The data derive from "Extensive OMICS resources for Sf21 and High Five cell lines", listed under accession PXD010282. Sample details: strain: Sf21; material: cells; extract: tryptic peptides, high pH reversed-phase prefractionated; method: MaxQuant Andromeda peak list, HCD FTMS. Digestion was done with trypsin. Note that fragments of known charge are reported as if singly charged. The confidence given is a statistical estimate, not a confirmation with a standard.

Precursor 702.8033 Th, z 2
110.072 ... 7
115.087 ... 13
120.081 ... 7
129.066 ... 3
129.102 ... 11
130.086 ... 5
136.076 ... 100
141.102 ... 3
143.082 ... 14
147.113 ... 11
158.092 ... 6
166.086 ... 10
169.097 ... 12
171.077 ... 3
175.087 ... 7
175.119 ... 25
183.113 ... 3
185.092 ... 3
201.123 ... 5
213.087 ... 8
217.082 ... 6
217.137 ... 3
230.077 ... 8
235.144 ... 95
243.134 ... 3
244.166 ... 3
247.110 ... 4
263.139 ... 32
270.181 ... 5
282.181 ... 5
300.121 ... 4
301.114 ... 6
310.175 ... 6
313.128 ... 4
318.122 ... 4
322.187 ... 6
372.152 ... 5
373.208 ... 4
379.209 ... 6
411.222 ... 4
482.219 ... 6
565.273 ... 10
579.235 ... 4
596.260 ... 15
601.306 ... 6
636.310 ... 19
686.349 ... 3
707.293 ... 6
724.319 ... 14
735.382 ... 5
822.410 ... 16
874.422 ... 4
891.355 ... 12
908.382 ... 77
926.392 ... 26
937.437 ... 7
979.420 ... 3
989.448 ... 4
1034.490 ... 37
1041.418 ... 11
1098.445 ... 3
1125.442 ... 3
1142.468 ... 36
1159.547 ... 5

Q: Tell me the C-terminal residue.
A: Arginine [R].

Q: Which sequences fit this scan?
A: YVTDW[+15.9949]QNC[+57.0215]FR (prob. 0.90)

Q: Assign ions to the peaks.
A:
- 120.081: immonium F
- 136.076: immonium Y
- 158.092: y1-NH3
- 175.119: y1
- 183.113: internal VT-H2O
- 201.123: internal VT
- 217.082: internal TD
- 235.144: a2
- 263.139: b2
- 322.187: y2
- 482.219: y3
- 579.235: y4-NH3
- 596.260: y4
- 707.293: y5-NH3
- 724.319: y5
- 926.392: y6
- 1041.418: y7
- 1125.442: y8-NH3
- 1142.468: y8

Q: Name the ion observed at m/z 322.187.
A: Peak m/z 322.187 -> y2: the last 2 residues (FR), charge 1+.

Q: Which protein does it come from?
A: SFRICE_019184 (SFRICE_019184, A0A2H1W5F4, Spodoptera frugiperda), residues 76 to 85 (other genes whose proteins hold it: 2).

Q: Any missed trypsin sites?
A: There are none.